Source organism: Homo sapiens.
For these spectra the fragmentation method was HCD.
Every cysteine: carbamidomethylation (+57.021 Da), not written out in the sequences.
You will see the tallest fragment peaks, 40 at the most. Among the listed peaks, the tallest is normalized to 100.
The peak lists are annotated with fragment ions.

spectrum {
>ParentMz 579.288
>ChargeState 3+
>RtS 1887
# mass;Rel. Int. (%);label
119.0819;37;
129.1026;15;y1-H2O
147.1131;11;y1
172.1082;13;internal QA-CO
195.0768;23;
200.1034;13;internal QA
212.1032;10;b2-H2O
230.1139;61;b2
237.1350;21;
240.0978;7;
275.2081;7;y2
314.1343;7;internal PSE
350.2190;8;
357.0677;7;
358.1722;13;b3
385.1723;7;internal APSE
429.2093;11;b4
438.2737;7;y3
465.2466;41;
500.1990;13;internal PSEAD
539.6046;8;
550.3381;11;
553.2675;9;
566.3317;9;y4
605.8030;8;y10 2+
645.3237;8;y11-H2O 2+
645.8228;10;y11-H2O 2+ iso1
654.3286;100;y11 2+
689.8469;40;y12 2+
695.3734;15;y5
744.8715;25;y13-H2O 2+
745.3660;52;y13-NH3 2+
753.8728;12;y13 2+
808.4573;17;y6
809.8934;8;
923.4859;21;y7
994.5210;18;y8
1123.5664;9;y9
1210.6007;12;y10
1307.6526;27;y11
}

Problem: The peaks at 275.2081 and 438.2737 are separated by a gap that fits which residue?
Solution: The observed gap, 163.0656, agrees with the residue mass of tyrosine (Y), 163.0633.

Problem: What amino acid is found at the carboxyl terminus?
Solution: The residue is lysine (K).

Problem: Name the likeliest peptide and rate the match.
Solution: TQQAPSEADLEQYKK [secure, 99%]

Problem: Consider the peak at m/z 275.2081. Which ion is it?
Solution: m/z 275.2081 is labelled y2, which refers to the last 2 residues (KK), charge 1+.

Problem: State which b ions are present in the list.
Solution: b2, b3 and b4.

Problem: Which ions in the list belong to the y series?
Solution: y1, y2, y3, y4, y5, y6, y7, y8, y9, y10, y11, y12 and y13.

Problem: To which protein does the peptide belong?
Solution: Sec1 family domain-containing protein 1 (SCFD1, Q8WVM8), residues 464 to 478.